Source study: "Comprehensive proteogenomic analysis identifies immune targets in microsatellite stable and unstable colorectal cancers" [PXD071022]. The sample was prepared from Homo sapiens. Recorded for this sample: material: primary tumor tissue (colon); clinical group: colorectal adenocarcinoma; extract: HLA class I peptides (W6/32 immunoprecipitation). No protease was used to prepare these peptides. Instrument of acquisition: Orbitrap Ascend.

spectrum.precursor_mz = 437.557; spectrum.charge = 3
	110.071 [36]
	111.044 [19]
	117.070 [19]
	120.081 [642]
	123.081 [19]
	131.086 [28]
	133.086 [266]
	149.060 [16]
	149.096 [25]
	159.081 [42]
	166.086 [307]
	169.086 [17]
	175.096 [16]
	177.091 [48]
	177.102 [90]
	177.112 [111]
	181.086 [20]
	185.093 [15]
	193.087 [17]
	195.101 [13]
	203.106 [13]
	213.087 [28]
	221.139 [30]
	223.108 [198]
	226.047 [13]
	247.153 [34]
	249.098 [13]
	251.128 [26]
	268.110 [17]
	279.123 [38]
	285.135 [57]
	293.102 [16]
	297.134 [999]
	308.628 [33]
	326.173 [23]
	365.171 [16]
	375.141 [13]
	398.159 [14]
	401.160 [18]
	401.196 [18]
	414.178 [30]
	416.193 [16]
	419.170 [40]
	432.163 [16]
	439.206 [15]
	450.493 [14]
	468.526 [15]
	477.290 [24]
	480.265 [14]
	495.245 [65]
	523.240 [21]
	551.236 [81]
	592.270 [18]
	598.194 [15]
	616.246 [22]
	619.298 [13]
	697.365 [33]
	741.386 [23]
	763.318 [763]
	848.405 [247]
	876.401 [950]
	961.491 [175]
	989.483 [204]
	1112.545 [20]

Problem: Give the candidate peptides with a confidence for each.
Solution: {"FHEHPDLIVGF": "very high, 99%"}

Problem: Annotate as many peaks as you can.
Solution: imm(H) at 110.071, imm(F) at 120.081, y1 at 166.086, PD-CO internal at 185.093, PD internal at 213.087, y2 at 223.108, b2 at 285.135, PDL internal at 326.173, b3 at 414.178, b8²⁺ at 495.245, a4 at 523.240, b4 at 551.236, b6 at 763.318, a7 at 848.405, b7 at 876.401, a8 at 961.491, b8 at 989.483

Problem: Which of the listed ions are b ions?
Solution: b2, b3, b4, b6, b7 and b8.